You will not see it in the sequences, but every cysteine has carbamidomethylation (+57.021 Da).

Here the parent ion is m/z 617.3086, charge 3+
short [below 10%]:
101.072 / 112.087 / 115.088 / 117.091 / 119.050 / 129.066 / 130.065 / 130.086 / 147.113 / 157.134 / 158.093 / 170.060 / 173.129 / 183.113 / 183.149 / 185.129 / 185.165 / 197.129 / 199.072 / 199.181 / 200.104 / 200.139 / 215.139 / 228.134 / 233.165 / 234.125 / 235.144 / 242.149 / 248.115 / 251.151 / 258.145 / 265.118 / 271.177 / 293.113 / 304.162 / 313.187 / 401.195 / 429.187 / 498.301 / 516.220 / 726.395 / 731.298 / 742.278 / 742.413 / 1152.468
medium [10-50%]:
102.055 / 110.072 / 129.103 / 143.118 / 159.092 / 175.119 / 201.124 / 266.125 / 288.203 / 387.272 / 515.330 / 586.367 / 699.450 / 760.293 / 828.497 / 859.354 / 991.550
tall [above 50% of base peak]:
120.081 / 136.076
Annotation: 101.072 (a2) | 102.055 (imm(E)) | 110.072 (imm(H)) | 112.087 (imm(R-NH3)) | 129.066 (b2) | 136.076 (imm(Y)) | 157.134 (int LA-CO) | 158.093 (y1-NH3) | 175.119 (y1) | 185.129 (int LA) | 200.104 (int AQ) | 200.139 (int QV-CO) | 228.134 (int QV) | 248.115 (b3-H2O) | 265.118 (int YE-CO) | 266.125 (b3) | 271.177 (y2-NH3) | 288.203 (y2) | 293.113 (int YE) | 313.187 (int LAQ) | 387.272 (y3) | 401.195 (a4) | 429.187 (b4) | 498.301 (y4-NH3) | 515.330 (y4) | 516.220 (b5) | 586.367 (y5) | 699.450 (y6) | 742.278 (b7-H2O) | 760.293 (b7) | 828.497 (y7) | 859.354 (b8) | 991.550 (y8)
Possible peptides: {"GAHYSN[+0.9840]EVYELAQVLR": "very strong"}
PTMs: deamidation on N6 | Monoisotopic mass: 1848.9006 Da | Precursor mass error: +1.8 ppm | Explained intensity: 66% | Backbone bonds with an ion: 13 of 15 | From protein: GTPase IMAP family member 1 (GIMAP1, Q8WWP7) | Organism: Homo sapiens | Measured neutral mass: 1848.904 Da | Order not shown by the fragments: G1-A2, N6-E7

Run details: Species of origin: Homo sapiens. The sample: material: peripheral blood mononuclear cells; treatment: inflammatory stimulation; extract: cytoplasmic protein fraction; method: Q Exactive, shotgun LC-MS/MS. The proteins had been digested by trypsin. Fragmented by HCD.